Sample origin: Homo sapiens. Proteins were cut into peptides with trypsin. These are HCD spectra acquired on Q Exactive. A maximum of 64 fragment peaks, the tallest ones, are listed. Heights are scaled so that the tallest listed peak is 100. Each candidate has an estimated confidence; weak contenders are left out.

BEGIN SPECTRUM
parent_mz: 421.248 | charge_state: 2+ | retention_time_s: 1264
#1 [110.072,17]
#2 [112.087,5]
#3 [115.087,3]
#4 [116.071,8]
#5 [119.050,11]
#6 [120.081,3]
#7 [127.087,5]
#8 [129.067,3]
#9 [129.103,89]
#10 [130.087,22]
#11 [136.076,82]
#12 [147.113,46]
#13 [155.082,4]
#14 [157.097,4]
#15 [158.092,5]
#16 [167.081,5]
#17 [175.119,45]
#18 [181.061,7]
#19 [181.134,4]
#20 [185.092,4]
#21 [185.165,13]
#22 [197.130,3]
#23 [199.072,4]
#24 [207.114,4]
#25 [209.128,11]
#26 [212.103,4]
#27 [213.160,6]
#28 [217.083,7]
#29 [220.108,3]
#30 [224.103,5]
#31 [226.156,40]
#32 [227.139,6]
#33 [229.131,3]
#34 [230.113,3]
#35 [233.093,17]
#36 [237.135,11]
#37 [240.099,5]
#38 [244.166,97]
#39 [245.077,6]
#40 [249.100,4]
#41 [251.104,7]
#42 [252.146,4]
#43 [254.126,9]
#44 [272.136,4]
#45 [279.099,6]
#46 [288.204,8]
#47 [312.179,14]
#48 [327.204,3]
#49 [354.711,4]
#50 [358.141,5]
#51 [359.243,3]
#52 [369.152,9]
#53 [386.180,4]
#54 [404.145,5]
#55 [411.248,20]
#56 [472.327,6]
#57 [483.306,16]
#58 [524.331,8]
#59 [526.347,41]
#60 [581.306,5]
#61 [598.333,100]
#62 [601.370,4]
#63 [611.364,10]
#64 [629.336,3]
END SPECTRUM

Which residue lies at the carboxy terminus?
K (lysine).

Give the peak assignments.
b5: 598.333
y2: 244.166
y1-H2O: 129.103
y1: 147.113
y2-H2O: 226.156
y1-NH3: 130.087
b4: 483.306
a2: 185.165
b2: 213.160
y2-NH3: 227.139
b5-NH3: 581.306
immonium R-NH3: 112.087
internal-NRD: 386.180
b3: 327.204
y5: 629.336

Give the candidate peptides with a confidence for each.
LVNRDPK
Conf.: 0.95